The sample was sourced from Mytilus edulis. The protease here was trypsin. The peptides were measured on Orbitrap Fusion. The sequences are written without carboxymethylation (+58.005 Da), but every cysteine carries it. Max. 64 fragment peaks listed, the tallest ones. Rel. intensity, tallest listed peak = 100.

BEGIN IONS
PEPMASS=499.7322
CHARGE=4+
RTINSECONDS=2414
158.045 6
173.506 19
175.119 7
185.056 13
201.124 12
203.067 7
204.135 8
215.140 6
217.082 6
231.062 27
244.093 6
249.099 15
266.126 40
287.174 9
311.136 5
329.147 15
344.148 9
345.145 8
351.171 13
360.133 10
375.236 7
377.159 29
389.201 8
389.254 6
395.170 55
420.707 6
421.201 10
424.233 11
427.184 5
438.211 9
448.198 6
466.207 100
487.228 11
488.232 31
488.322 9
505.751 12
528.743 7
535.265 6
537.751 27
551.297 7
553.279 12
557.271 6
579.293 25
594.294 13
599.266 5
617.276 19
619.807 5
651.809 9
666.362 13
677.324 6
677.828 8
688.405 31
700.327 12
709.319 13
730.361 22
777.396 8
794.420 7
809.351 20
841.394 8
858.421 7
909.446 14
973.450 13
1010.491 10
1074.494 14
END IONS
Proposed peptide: HQEALN[+0.9840]DLTDQLEHM[+15.9949]GK
Conf.: near certain, 99%
Mods: deamidation on N6 and oxidation on M15
Molecular formula: C82H130N24O32S
Calculated mass: 1994.9004 Da
Mass error: -0.3 ppm
Intensity explained: 82%
Protein's organism: Mytilus edulis
Labelled peaks: b4 466.207 | b3 395.170 | b2 266.126 | y4 488.232 | b3-H2O 377.159 | y9(2+) 537.751 | internal N[+0.9840]D 231.062 | b5 579.293 | y6 730.361 | b7 809.351 | y5 617.276 | internal QEA 329.147 | b2-NH3 249.099 | y9 1074.494 | y8-CH4SO 909.446 | y8 973.450 | y10(2+) 594.294 | y6-CH4SO 666.362 | y3 351.171 | y12(2+) 709.319 | y9-CH4SO(2+) 505.751 | y5-CH4SO 553.279 | y4-CH4SO 424.233 | y8(2+) 487.228 | y9-CH4SO 1010.491 | y7-NH3(2+) 421.201 | y11(2+) 651.809 | a4 438.211 | y3-CH4SO 287.174 | internal LN[+0.9840]D 344.148 | y2 204.135 | y12-CH4SO(2+) isotope 677.828 | y7-NH3 841.394 | internal TDQ 345.145 | a5 551.297 | y7-CH4SO 794.420 | internal N[+0.9840]D-CO 203.067 | y9-H2O(2+) 528.743 | y7 858.421 | internal DQ 244.093 | b4-H2O 448.198 | y7-H2O(2+) 420.707 | internal TD 217.082 | internal LT 215.140 | y12-CH4SO(2+) 677.324 | y5-H2O 599.266 | internal QEA-H2O 311.136 | y11-CH4SO(2+) 619.807